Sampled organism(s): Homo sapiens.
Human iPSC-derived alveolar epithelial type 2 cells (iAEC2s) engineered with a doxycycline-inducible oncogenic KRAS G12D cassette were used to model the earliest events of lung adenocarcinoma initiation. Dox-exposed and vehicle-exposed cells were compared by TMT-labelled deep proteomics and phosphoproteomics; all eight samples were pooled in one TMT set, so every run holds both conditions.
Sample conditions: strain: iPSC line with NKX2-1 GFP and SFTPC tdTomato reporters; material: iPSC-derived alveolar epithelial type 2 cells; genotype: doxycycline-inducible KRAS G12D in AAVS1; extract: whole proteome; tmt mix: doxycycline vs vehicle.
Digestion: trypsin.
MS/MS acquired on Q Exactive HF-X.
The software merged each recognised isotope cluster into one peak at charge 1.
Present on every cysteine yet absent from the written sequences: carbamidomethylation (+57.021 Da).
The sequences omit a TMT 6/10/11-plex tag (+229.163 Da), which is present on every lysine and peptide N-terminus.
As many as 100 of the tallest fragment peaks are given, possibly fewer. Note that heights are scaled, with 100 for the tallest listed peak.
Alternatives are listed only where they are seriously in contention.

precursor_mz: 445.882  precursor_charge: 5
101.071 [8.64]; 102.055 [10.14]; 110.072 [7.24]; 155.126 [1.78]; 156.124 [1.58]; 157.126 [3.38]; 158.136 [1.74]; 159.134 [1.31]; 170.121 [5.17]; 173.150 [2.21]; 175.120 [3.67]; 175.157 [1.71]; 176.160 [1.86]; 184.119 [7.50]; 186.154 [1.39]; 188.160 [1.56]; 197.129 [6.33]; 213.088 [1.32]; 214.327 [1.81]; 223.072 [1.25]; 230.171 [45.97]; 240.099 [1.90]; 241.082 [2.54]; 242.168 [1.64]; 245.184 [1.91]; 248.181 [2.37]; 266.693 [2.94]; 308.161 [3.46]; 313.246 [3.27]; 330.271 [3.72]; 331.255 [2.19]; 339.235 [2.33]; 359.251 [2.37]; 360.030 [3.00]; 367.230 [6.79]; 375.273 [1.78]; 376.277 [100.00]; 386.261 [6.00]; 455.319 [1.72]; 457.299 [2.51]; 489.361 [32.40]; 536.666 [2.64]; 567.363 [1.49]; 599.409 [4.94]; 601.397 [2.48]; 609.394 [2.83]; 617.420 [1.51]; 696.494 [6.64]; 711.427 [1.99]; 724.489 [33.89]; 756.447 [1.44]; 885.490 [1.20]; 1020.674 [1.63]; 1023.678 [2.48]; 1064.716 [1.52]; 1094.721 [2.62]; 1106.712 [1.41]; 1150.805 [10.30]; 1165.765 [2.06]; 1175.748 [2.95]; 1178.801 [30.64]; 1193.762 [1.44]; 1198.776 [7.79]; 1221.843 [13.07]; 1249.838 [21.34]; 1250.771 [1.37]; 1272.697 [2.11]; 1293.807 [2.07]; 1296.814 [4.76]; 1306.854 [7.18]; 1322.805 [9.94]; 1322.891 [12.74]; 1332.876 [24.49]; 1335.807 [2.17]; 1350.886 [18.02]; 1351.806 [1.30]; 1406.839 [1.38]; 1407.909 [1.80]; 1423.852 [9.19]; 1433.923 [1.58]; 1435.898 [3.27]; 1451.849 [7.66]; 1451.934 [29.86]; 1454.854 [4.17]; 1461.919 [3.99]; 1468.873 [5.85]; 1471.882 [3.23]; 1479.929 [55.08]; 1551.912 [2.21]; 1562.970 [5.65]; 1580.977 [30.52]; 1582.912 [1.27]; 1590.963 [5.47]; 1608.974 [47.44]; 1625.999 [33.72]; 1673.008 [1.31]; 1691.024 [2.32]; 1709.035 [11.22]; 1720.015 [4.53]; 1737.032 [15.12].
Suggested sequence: HKPKATEEQLK - high, 99%
PTMs: only the fixed ones | Molecular formula: C89[13C]16H177N21[15N]4O26 | Cleavages seen: 9 of 10 | Neutral mass: 2224.374 Da
Fragment matches:
376.277 → y1
489.361 → y2
245.184 → y2++
617.420 → y3
367.230 → b1
184.119 → b1++
724.489 → b2
242.168 → b2+++
1178.801 → b4
1249.838 → b5
1350.886 → b6
1479.929 → b7
1608.974 → b8
1737.032 → b9
359.251 → y1-NH3
599.409 → y3-H2O
1332.876 → b6-H2O
1461.919 → b7-H2O
1590.963 → b8-H2O
1720.015 → b9-NH3
339.235 → a1
696.494 → a2
1150.805 → a4
1221.843 → a5
1322.891 → a6
1451.934 → a7
1580.977 → a8
1709.035 → a9
455.319 → int. KP
756.447 → int. PKATE
885.490 → int. PKATEE
101.071 → Q immonium
102.055 → E immonium
110.072 → H immonium
230.171 → intact tag